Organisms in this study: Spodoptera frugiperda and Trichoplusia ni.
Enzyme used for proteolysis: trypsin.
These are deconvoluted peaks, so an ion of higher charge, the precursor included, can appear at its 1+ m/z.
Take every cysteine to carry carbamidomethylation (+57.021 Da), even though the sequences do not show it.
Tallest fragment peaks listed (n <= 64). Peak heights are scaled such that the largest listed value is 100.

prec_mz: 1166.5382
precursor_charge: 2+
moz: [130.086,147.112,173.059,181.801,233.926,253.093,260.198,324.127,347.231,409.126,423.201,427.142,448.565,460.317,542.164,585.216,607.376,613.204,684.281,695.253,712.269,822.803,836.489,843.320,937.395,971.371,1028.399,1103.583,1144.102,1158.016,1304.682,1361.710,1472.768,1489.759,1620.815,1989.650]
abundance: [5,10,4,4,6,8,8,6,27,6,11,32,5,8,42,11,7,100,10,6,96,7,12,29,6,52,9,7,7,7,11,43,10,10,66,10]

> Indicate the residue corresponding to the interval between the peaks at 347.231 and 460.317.
The gap is 113.086, which matches leucine or isoleucine (L/I), residue mass 113.084.

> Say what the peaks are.
147.112 is y1; 260.198 is y2; 347.231 is y3; 460.317 is y4; 607.376 is y5; 836.489 is y7; 1304.682 is y11; 1361.710 is y12; 1489.759 is y13; 1620.815 is y14; 427.142 is b3; 542.164 is b4; 613.204 is b5; 712.269 is b6; 843.320 is b7; 971.371 is b8; 1028.399 is b9; 684.281 is b12^2; 130.086 is y1-NH3; 409.126 is b3-H2O; 1158.016 is precursor-NH3^2; 253.093 is internal HD; 423.201 is internal HDAV

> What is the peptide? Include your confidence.
CEHDAVMQGPQNETQFLSIK, probability 0.99

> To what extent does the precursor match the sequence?
theoretical_mz=1166.5385; error=-0.2 ppm.

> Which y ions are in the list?
y1, y2, y3, y4, y5, y7, y11, y12, y13 and y14.